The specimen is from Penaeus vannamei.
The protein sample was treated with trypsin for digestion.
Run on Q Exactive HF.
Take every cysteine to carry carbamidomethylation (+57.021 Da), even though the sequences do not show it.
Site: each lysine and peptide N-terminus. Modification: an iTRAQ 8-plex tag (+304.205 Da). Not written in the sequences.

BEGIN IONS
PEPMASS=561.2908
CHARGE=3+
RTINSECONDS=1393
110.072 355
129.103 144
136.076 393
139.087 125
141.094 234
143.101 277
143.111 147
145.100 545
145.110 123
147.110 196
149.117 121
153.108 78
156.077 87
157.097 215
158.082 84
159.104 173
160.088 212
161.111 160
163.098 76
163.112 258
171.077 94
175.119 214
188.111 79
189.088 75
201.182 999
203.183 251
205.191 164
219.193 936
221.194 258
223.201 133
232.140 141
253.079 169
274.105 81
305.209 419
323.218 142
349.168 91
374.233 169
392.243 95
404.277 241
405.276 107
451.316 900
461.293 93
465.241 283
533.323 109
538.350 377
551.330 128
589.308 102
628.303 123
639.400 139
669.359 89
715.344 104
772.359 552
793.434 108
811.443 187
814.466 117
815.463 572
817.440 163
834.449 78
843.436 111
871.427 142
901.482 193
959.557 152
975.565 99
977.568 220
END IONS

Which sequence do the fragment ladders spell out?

Given a precursor m/z of 561.2908 and a charge of 3+, the neutral mass equals 1680.851 Da.

Beginning at water plus a proton (19.018), read the y ions from the C-terminus:
y1 451.316: +432.298 = K(+304.21)
y2 538.350: +87.034 = S
y3 639.400: +101.050 = T
y5 811.443: +172.043 = a gap, perhaps D + G
Subtracting the last y ion from MH+: 870.41 = a gap that this step does not resolve

b ions, from the N-terminus, starting at a proton (1.007):
b1 465.241: +464.234 = C(+57.02) with the terminal +304.21
b2 628.303: +163.062 = Y
b3 715.344: +87.041 = S
b4 772.359: +57.015 = G
b5 871.427: +99.068 = V

These singly charged ions give only part of the sequence: CYSGV[172.043]TSK.

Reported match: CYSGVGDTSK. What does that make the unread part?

GD accounts for the 172.043 gap (calc. 172.048).
The whole peptide comes to 1680.860 Da, against 1680.851 measured.

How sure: 0.99
Ions assigned: 136.076 imm Y; 274.105 int(GDT); 451.316 y1; 465.241 b1; 538.350 y2; 628.303 b2; 639.400 y3; 715.344 b3; 772.359 b4; 793.434 y5-18; 811.443 y5; 843.436 a5; 871.427 b5